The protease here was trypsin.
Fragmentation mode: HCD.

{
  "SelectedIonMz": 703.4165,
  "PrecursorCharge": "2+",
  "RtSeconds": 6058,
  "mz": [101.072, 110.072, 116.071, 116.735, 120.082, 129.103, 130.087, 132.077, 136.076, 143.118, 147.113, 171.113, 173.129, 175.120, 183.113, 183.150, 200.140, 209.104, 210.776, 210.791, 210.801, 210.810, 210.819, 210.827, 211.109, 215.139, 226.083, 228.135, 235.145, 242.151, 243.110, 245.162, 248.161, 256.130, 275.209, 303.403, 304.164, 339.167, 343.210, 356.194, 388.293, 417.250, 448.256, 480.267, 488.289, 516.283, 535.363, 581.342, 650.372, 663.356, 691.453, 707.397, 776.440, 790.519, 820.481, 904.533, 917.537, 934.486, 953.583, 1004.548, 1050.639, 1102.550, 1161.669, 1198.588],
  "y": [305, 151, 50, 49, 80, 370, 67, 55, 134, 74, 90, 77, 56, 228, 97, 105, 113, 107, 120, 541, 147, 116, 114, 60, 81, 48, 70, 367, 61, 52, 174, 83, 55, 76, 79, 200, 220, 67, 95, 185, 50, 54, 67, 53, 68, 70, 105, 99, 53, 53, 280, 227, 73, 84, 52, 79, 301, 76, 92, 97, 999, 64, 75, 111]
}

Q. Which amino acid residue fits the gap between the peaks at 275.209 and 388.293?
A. Gap of 113.084 observed, consistent with residue mass 113.084 for leucine or isoleucine (L/I).

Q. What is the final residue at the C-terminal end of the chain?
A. Residue: lysine (K).

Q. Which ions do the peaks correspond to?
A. 101.072 is imm. Q, 120.082 is imm. F, 129.103 is y1-H2O, 130.087 is y1-NH3, 136.076 is imm. Y, 147.113 is y1, 200.140 is a2, 211.109 is b2-NH3, 228.135 is b2, 275.209 is y2, 304.164 is int. GVF, 339.167 is b3-NH3, 356.194 is b3, 388.293 is y3, 417.250 is int. GVFL, 516.283 is int. PYVGV, 535.363 is y4, 581.342 is y10-NH3^2+, 663.356 is int. PYVGVF, 691.453 is y6, 790.519 is y7, 953.583 is y8, 1050.639 is y9, 1161.669 is y10-NH3

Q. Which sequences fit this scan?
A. LNQPYVGVFLKK (almost certain, 99%)
Probable second peptide in the scan: AKLNSFIC(+57.02)PGTPIGGLHPAR (3+, m/z 702.72): 175.120 is y1, 343.210 is y3, 480.267 is y4, 650.372 is y6, 707.397 is y7, 820.481 is y8, 917.537 is y9, 934.486 is b8